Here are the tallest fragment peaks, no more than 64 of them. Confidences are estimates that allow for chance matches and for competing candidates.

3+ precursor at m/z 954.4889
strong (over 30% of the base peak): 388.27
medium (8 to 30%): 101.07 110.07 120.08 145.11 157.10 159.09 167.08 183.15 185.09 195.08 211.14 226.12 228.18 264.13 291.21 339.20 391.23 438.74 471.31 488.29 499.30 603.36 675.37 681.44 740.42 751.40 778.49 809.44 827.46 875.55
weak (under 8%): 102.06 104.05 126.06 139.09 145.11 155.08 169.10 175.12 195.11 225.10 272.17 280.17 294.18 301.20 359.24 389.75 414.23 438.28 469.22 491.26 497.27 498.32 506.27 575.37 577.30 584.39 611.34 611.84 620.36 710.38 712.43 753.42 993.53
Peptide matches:
#1 [iTRAQ4plex]-LTPFHSPSPLQSTALS[Phospho]PPPLT[Phospho]PK[iTRAQ4plex] (probable, 85%)
#2 [iTRAQ4plex]-LTPFHSPSPLQS[Phospho]TALSPPPLT[Phospho]PK[iTRAQ4plex] (unlikely, 5%)
#3 [iTRAQ4plex]-LTPFHSPSPLQST[Phospho]ALSPPPLT[Phospho]PK[iTRAQ4plex] (unlikely, 5%)
The site of the modification is ambiguous.
PTMs: an iTRAQ 4-plex tag on the N-terminus, phosphorylation on S16, phosphorylation on T21 and an iTRAQ 4-plex tag on K23; Molecular formula: C120[13C]6H203N29[15N]2O40P2; Monoisotopic mass: 2860.4421 Da; Precursor mass error: +1.0 ppm; Intensity explained: 68%; Backbone bonds with an ion: 10 of 22; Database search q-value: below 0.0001; Taxon: Mus musculus; Observed mass: 2860.445 Da; Residues the ladder does not order: L1-T2, P3-F4, P7-S8, P9-L10, S12-P17, P18-T21
Fragment annotation under the best match: 101.07 = Imm-Q, 110.07 = Imm-H, 120.08 = Imm-F, 145.11 = tag ion, 157.10 = int SP-28, 167.08 = int SP-18, 183.15 = int PL-28, 185.09 = int SP, 195.11 = int PP, 211.14 = int PL, 225.10 = int HS, 291.21 = y1, 339.20 = int PLQ, 359.24 = b2, 388.27 = y2, 389.75 = y6-98^2+, 414.23 = b6^2+, 438.74 = y6^2+, 469.22 = int PFHS, 471.31 = y3-98, 497.27 = b8-18^2+, 506.27 = b8^2+, 575.37 = a4, 584.39 = y4-98, 603.36 = b4, 611.34 = b10^2+, 611.84 = b10^2+ 13C, 675.37 = b11^2+, 681.44 = y5-98, 712.43 = a5, 740.42 = b5, 778.49 = y6-98, 809.44 = b6-18, 827.46 = b6, 875.55 = y7-98, 993.53 = b8-18

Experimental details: The sample material stems from Mus musculus. Digestion was done with trypsin. Measured on Q Exactive.